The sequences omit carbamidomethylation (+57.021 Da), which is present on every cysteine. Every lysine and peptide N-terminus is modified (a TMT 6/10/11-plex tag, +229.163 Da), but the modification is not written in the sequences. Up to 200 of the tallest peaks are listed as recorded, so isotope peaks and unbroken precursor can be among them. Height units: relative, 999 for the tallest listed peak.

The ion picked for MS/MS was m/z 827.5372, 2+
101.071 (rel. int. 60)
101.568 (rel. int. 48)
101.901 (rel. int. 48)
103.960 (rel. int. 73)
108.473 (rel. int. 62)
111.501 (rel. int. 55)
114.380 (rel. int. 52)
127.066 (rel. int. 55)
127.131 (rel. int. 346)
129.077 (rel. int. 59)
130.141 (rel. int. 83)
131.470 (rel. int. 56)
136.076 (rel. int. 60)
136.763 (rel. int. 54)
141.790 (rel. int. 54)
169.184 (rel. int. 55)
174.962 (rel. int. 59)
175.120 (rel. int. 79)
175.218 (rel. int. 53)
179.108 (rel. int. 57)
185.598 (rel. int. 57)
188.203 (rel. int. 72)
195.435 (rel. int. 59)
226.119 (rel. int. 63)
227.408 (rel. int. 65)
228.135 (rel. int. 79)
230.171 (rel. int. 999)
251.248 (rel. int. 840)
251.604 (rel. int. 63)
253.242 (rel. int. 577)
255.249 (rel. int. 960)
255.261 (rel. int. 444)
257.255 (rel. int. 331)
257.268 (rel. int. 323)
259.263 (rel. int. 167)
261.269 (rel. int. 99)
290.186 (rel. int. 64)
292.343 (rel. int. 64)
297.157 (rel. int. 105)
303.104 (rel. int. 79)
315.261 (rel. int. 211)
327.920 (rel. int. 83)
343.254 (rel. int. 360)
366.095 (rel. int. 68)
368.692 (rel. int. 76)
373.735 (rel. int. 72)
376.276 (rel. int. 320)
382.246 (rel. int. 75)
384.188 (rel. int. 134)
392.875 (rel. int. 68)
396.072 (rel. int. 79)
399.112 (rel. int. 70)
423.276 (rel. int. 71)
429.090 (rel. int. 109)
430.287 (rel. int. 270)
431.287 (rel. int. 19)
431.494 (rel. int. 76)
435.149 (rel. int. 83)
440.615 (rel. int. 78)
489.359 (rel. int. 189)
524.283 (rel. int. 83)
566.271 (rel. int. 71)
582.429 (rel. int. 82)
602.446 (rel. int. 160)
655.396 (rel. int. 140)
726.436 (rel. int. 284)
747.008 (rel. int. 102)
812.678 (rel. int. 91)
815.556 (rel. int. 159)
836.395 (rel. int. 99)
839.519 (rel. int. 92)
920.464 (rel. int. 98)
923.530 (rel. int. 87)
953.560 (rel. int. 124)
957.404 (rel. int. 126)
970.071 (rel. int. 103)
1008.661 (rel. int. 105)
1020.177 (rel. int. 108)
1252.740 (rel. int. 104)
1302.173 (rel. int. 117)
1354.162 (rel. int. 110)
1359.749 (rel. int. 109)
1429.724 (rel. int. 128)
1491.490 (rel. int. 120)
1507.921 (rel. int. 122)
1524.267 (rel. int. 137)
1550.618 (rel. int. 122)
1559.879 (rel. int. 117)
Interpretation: ISPQALNVIIK
Certainty: firm, 99%
Modified residues: only the fixed ones; Calculated monoisotopic mass: 1653.0595 Da; Bonds covered: 9 of 10; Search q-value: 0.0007; Protein's organism: Cyprinodon variegatus; Measured neutral mass: 1653.060 Da; Order not fixed by the main ion series: P3-Q4
Assigned peaks: 230.17 = tag ion, 343.25 = b1, 127.13 = reporter ion, 376.28 = y1, 726.44 = b5, 430.29 = b2, 315.26 = a1, 489.36 = y2, 602.45 = y3, 815.56 = y5, 655.40 = b4, 953.56 = b7, 839.52 = b6, 130.14 = reporter ion, 101.07 = immonium Q, 431.29 = b2 iso1

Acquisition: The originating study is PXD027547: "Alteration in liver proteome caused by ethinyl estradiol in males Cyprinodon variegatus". Organism(s): Cyprinodon variegatus. Recorded for this sample: run type: fraction series; material: liver; sex: male; TMT mix: 5 ethinyl estradiol 100 ng/L pools and 5 solvent control (DMSO) pools; time: 7 days exposure. Protease used: trypsin. The measurements were made on LTQ Orbitrap Elite.